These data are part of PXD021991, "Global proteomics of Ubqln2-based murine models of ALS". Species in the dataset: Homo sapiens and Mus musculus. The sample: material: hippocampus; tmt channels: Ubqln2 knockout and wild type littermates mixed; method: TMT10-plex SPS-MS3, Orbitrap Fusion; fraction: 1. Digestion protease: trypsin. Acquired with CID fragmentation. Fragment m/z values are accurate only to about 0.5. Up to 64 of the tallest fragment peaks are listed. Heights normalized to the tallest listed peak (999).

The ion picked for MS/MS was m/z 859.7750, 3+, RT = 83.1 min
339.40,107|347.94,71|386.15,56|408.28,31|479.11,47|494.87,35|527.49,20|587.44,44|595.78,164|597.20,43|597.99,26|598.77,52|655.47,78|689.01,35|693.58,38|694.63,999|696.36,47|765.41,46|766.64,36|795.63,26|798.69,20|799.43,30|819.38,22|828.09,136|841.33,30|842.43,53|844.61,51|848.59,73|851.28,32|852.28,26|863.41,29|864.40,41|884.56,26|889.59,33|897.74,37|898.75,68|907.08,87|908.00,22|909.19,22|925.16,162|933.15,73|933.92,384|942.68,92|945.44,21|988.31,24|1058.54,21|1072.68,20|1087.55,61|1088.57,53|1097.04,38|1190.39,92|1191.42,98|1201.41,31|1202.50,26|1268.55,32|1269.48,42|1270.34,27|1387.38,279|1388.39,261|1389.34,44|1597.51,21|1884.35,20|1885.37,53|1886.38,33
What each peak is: 386.15 (y3 +PNR), 597.20 (y5 +PN), 765.41 (y7 +AP), 1190.39 (y11), 595.78 (y11++), 689.01 (y13++ +GE), 795.63 (y15++ +VN), 527.49 (b3 +(+229.16)-PTV), 655.47 (b4 +Q), 841.33 (b5 +W), 988.31 (b6 +M(+15.99)), 1087.55 (b7 +V), 1201.41 (b8 +N), 1387.38 (b10 +GE), 694.63 (b10++), 799.43 (b12++ +PL), 863.41 (b13++ +Q), 907.08 (b14++ +S), 942.68 (b15++ +A), 933.92 (b15-H2O++), 1088.57 (b7 13C), 1202.50 (b8 13C), 1388.39 (b10 13C)
Best candidate: (+229.16)-PTVQWM(+15.99)VNGEPLQSAPPNPNR, secure, 99%
Modifications: a TMT 6/10/11-plex tag on the N-terminus and oxidation on M6
Mass error: +0.9 ppm
Intensity explained: 61%
Cleavages seen: 13 of 20
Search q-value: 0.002
Residues whose order the peaks leave open: P1-V3, G9-E10, P11-L12, P17-N18, P19-R21